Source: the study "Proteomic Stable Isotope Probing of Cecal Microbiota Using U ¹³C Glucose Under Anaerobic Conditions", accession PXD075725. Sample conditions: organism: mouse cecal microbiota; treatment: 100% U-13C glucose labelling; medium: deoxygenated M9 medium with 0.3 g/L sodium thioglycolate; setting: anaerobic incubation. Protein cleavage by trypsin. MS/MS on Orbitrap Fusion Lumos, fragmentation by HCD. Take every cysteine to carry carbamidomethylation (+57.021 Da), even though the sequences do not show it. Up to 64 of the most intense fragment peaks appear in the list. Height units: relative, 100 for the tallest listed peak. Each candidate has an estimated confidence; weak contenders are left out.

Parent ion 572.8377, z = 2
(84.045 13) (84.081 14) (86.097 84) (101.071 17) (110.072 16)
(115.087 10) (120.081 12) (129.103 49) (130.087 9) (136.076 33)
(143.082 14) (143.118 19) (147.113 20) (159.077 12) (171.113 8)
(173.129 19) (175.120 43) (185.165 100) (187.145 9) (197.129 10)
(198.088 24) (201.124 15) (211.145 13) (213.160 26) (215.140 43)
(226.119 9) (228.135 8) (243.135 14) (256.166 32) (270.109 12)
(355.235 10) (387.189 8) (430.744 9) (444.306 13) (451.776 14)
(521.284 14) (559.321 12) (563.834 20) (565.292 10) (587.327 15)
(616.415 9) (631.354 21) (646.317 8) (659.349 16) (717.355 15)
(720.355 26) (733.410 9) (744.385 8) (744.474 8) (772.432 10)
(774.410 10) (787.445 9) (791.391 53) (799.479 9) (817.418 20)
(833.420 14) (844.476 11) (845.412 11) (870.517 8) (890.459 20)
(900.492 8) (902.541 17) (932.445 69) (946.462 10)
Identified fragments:
y1 +R	175.12
y5	616.42
y6 +Q	744.47
y8 +SA	902.54
y8++	451.78
b2 +EI	243.14
a2	215.14
precursor-H2O++	563.83
Imm-E-H2O	84.05
Imm-K-NH3	84.08
Imm-L/I	86.10
Imm-Q	101.07
Rank 1: EISAQTVIKR (confidence 90%)
Modified residues: none | Molecular formula: C49H89N15O16 | Calculated monoisotopic mass: 1143.6612 Da | Precursor mass error: -0.3 ppm | Bonds covered: 4 of 9 | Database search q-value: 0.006 | Precursor neutral mass: 1143.661 Da